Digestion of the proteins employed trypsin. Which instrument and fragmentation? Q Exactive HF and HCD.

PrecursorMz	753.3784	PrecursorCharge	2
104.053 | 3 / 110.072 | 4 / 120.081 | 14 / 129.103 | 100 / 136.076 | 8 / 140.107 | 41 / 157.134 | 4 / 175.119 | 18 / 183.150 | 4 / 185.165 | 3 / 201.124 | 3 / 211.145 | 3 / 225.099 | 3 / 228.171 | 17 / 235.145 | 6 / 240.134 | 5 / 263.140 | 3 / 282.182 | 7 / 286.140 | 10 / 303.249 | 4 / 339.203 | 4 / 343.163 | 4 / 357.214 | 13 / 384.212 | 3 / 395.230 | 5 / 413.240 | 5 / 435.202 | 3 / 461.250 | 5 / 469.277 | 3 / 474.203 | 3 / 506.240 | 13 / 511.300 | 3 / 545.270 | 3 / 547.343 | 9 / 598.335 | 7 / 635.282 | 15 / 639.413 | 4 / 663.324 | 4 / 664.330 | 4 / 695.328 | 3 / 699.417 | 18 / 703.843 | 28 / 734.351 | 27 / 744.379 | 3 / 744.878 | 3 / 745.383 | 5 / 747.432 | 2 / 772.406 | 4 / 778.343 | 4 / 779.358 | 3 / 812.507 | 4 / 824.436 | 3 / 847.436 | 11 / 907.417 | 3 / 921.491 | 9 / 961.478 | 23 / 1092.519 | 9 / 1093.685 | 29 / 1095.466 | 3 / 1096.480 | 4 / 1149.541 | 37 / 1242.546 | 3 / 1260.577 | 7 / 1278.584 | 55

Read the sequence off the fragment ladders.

At charge 2+, a precursor m/z of 753.3784 gives a neutral mass of 1504.742 Da.

Beginning at water plus a proton (19.018), read the y ions from the C-terminus:
y1 175.119: +156.101 = R
y3 435.202: +260.083 = a gap (could be E + M, in either order)
y4 506.240: +71.038 = A
y5 635.282: +129.042 = E
y6 734.351: +99.069 = V
y7 847.436: +113.085 = L/I
y8 961.478: +114.042 = N
y9 1092.519: +131.041 = M
y10 1149.541: +57.022 = G
y11 1278.584: +129.043 = E
The last y ion falls 227.17 short of MH+, which corresponds to a gap (could be K + V, in either order)

b series, reading in from the N-terminus, initial value a proton (1.007):
b2 228.171: +227.164 = a gap (could be K + V, in either order)
b3 357.214: +129.043 = E
b5 545.270: +188.056 = a gap (could be G + M, in either order)
b7 772.406: +227.136 = a gap (could be A + R, or L/I + N, or Q + V, in either order)

Partial sequence: <gap 227.164>EGMNLVEA<gap 260.083>R. Leu and Ile weigh the same, so both are written L.

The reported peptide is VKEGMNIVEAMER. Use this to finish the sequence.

VK accounts for the 227.164 gap (calc. 227.163).
ME accounts for the 260.083 gap (calc. 260.083).
Its calculated mass is 1504.738 Da, and the precursor gives 1504.742.

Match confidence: 99%
Peak annotations: imm(M) = 104.053 | y1 = 175.119 | b2-NH3 = 211.145 | b2 = 228.171 | b3-H2O = 339.203 | b3 = 357.214 | int IVEA = 413.240 | y3 = 435.202 | y4 = 506.240 | b5 = 545.270 | y5 = 635.282 | y12-NH3^2 = 695.328 | y12^2 = 703.843 | y6 = 734.351 | p-H2O^2 = 744.379 | p-H2O^2 iso1 = 744.878 | p-H2O^2 iso2 = 745.383 | b7 = 772.406 | y7 = 847.436 | y8 = 961.478 | y9 = 1092.519 | y10 = 1149.541 | y11-H2O = 1260.577 | y11 = 1278.584